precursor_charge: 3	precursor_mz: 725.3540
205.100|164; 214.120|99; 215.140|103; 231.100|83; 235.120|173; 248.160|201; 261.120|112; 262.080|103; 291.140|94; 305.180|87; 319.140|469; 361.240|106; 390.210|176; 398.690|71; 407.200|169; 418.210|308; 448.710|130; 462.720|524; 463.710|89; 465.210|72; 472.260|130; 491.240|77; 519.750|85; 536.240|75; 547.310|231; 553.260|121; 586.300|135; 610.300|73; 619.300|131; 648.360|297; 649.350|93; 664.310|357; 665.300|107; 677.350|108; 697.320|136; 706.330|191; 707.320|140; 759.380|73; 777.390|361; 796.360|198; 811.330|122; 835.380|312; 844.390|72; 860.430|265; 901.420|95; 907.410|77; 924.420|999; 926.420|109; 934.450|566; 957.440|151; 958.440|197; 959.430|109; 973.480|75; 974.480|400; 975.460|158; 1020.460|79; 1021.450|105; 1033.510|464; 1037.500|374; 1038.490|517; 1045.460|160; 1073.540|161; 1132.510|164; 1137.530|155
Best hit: IM[+15.9949]PHTEAQIVNM[+15.9949]ETGELTK
Confidence: 99%
PTMs: oxidation on M2 and oxidation on M12
Precursor mass error: +0.3 ppm
Bond coverage: 9 of 18
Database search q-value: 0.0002
Order not shown by the fragments: I1-A7, N11-M12, G15-E16, T18-K19
Labelled peaks: 248.160 = y2; 361.240 = y3; 547.310 = y5; 648.360 = y6; 777.390 = y7; 1038.490 = y9; 519.750 = y9 2+; 1137.530 = y10; 796.360 = b7; 398.690 = b7 2+; 924.420 = b8; 462.720 = b8 2+; 1037.500 = b9; 907.410 = b16 2+; 759.380 = y7-H2O; 860.430 = y8-CH4SO; 974.480 = y9-CH4SO; 1020.460 = y9-H2O; 1021.450 = y9-NH3; 1073.540 = y10-CH4SO; 707.320 = b6-H2O; 465.210 = int(PHTE)

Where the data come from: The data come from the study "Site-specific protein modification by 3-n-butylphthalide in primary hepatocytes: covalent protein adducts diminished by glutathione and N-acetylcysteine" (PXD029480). Material from Rattus norvegicus was analysed. Proteins were cut into peptides with trypsin. These spectra were measured on Q Exactive HF-X.